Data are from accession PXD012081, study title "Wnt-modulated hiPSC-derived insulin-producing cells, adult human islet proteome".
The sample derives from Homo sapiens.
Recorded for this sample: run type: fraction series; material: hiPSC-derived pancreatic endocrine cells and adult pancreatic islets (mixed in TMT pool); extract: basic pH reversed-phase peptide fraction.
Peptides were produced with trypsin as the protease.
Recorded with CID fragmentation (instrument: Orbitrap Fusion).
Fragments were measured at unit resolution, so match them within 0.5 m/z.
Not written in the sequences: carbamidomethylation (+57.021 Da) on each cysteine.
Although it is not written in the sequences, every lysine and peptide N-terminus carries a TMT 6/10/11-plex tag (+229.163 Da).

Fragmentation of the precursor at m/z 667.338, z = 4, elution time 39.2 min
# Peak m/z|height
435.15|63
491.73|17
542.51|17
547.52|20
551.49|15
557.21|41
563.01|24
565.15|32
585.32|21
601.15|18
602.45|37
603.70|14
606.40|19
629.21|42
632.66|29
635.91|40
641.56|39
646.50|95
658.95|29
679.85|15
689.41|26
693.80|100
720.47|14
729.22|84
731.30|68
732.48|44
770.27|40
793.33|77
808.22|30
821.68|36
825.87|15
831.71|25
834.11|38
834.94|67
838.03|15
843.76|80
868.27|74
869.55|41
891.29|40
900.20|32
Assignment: GLRDQEAEQEAQTIHEENIAR
Probability: 99%
Runners-up: none
Modified residues: only the fixed ones
Matched intensity: 43%
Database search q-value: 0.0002
Source protein: RNA polymerase II-associated protein 1 (RPAP1, Q9BWH6)
Taxon: Homo sapiens
Neutral mass: 2665.323 Da
Order taken from the database: G1-E10, E17-A20
Marked peaks: y5-17 = 585.32; y5 = 602.45; y11^2 = 641.56; b10^2 = 693.80; b11^2 = 729.22; y6 = 731.30; y13^2 or b18^3 = 770.27; b12^2 = 793.33; b20^3 = 831.71; b13^2 = 843.76; y7 = 868.27; b14^2 = 900.20